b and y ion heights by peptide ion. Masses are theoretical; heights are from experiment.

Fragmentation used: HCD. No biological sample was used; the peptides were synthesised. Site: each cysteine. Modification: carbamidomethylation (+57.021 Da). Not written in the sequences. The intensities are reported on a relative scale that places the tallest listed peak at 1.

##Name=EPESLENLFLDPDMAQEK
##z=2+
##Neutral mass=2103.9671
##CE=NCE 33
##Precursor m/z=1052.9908
818.371 1.00 y7
1193.551 0.27 y10
933.398 0.25 y8
606.292 0.22 y5
1046.482 0.21 y9
475.251 0.13 y4
556.261 0.08 b5
1306.635 0.08 y11
1420.678 0.08 y12
404.214 0.07 y3
227.103 0.06 b2
276.155 0.05 y2
912.431 0.05 b8
685.304 0.04 b6
721.319 0.04 y6
799.347 0.04 b7
1549.720 0.04 y13
443.177 0.03 b4
147.113 0.02 y1
356.145 0.02 b3
1059.499 0.02 b9
1172.583 0.02 b10
//

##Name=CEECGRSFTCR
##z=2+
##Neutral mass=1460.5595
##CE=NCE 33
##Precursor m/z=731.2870
175.119 1.00 y1
522.229 0.97 y8^2
586.750 0.93 y9^2
290.081 0.84 b2
670.298 0.78 y5
419.123 0.40 b3
1127.424 0.39 b9
335.150 0.19 y2
//

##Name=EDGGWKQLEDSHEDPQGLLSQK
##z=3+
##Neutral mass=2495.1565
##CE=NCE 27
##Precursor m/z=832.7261
870.504 1.00 y8
813.837 0.88 b14^2
669.836 0.47 y12^2
985.531 0.30 y9
1158.506 0.30 b10
362.203 0.25 y3
756.323 0.23 b13^2
976.490 0.22 y17^2
1114.574 0.22 y10
912.442 0.21 y16^2
954.903 0.20 b17^2
626.320 0.17 y11^2
1011.445 0.17 b18^2
147.113 0.15 y1
645.393 0.14 y6
1067.987 0.14 b19^2
475.287 0.12 y4
848.413 0.12 y15^2
1245.538 0.10 b11
275.171 0.09 y2
914.437 0.09 b8
926.393 0.09 b16^2
1126.551 0.09 y20^2
801.353 0.07 b7
//

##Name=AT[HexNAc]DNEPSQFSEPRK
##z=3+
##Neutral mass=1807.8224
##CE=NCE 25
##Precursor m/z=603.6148
1075.553 1.00 y9
717.336 0.71 y12^2
659.823 0.53 y11^2
538.280 0.39 y9^2
400.267 0.38 y3
763.410 0.17 y6
616.341 0.15 y5
602.801 0.10 y10^2
529.309 0.09 y4
978.500 0.05 y8
1204.596 0.05 y10
147.113 0.02 y1
891.468 0.02 y7
//

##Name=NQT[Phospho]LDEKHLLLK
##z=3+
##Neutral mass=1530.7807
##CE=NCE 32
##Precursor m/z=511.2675
147.113 1.00 y1
623.424 0.79 y5
260.197 0.72 y2
498.298 0.68 y8^2
554.840 0.65 y9^2
440.784 0.59 y7^2
486.365 0.57 y4
312.216 0.49 y5^2
243.109 0.46 b2
373.281 0.42 y3
995.588 0.34 y8
880.561 0.23 y7
376.263 0.18 y6^2
751.519 0.17 y6
424.123 0.13 b3
1108.672 0.08 y9
187.144 0.05 y3^2
//

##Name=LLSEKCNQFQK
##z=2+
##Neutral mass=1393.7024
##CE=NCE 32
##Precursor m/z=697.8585
584.774 1.00 y9^2
1168.542 0.97 y9
824.372 0.69 y6
641.316 0.61 y10^2
227.175 0.58 b2
952.467 0.47 y7
147.113 0.28 y1
422.240 0.26 y3
476.737 0.22 y7^2
275.171 0.21 y2
664.341 0.20 y5
1081.510 0.20 y8
973.477 0.16 b8
314.207 0.14 b3
1120.546 0.12 b9
541.258 0.10 y8^2
550.298 0.08 y4
487.242 0.07 b8^2
845.419 0.07 b7
731.376 0.06 b6
1248.604 0.06 b10
443.250 0.05 b4
1281.626 0.05 y10
571.345 0.04 b5
560.776 0.02 b9^2
624.806 0.01 b10^2
//